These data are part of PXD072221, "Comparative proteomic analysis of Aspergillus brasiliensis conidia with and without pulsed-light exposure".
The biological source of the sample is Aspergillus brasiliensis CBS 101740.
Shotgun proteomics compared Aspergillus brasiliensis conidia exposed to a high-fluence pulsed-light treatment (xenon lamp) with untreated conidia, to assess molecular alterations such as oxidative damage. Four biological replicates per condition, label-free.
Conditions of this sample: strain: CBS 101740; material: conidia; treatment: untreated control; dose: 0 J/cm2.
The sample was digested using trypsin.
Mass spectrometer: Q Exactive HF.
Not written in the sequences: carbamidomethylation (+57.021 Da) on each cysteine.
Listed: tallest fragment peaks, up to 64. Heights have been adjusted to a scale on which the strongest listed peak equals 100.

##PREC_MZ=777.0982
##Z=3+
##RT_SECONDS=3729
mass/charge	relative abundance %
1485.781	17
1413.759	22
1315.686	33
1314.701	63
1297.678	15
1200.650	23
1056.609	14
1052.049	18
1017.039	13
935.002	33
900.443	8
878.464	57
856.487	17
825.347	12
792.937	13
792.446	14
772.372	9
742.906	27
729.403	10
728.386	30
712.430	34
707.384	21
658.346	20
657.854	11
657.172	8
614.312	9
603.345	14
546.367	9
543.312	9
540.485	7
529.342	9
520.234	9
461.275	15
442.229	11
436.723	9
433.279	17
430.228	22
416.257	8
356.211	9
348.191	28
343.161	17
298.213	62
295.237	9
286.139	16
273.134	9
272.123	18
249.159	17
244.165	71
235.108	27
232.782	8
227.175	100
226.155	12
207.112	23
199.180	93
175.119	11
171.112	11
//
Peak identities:
ion	m/z
b(2)	227.175
a(2)	199.180
y(2)	244.165
y(13)	1314.701
b(3)	298.213
y(18)²⁺	878.464
y(19)²⁺	935.002
y(7)	728.386
LAY internal	348.191
AY internal	235.108
y(15)²⁺	742.906
AY-CO internal	207.112
y(12)	1200.650
y(14)	1413.759
y(4)	430.228
y(14)²⁺	707.384
GDV internal	272.123
y(21)²⁺	1052.049
y(8)	856.487
GDVA internal	343.161
a(4)	433.279
LGD internal	286.139
b(4)	461.275
y(13)-NH3	1297.678
y(10)	1056.609
y(16)²⁺	792.446
b(16)-NH3²⁺	792.937
y(2)-H2O	226.155
LG internal	171.112
y(13)²⁺	657.854
y(5)	543.312
Possible identities:
* LLAYLGDVAVNGSSIKGQIGEPK (almost certain, 99%)
Modified residues: none
Share of listed intensity explained: 75%
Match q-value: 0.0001
From protein: Pyruvate carboxylase (ASPBRDRAFT_127560, A0A1L9UI34)
Organism: Aspergillus brasiliensis
Precursor neutral mass: 2328.273 Da
Stretches of unproven order: G6-D7, G12-S13, S14-I15, G17-Q18, G20-E21, P22-K23